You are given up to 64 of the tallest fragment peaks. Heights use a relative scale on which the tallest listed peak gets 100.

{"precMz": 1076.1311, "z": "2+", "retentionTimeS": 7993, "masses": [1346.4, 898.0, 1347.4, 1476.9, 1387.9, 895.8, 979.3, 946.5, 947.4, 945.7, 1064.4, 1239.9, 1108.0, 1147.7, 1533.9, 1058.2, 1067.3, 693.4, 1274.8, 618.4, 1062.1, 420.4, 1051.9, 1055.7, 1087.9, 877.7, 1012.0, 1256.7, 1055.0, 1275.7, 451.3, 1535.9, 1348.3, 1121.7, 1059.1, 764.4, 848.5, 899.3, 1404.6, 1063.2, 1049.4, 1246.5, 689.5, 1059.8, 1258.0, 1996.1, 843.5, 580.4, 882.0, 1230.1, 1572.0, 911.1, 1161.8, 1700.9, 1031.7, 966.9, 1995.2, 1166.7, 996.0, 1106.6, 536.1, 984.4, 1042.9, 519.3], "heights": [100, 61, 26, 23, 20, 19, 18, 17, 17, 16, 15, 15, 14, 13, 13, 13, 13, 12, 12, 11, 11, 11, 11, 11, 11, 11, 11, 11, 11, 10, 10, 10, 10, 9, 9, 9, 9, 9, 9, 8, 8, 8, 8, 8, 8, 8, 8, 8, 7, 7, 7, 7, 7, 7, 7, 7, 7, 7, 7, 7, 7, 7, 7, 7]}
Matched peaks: y1 +K[TMTpro] at 451.3; y2 +E at 580.4; y3 +L at 693.4; y4 +A at 764.4; y5 +L at 877.7; y11 at 1533.9; b1 +[TMTpro]-D at 420.4; b2 +V at 519.3; b3 +V at 618.4; b4 +A at 689.5; b6 +QQ at 945.7; b8 +ES at 1161.8; b9 +I at 1274.8; b10 +L at 1387.9; b12 +AL at 1572.0; b13 +E at 1700.9; y7-H2O at 1059.8; b9-H2O at 1256.7; prec-H2O(2+) at 1067.3; b9 M+1 at 1275.7
Sequence: [TMTpro]-DVVAQQESILALEK[TMTpro] (0.99)
Formula: C83[13C]14H165N19[15N]4O30 | Theoretical neutral mass: 2150.2444 Da | Share of listed intensity explained: 26% | Organism: Homo sapiens

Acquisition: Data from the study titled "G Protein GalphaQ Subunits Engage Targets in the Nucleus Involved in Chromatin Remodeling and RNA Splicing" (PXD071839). Organism of origin: Homo sapiens. Proteolytic enzyme: trypsin. Instrument used: Orbitrap Fusion. Fragmentation used: CID. MS2 resolution: low (0.5 m/z tolerance).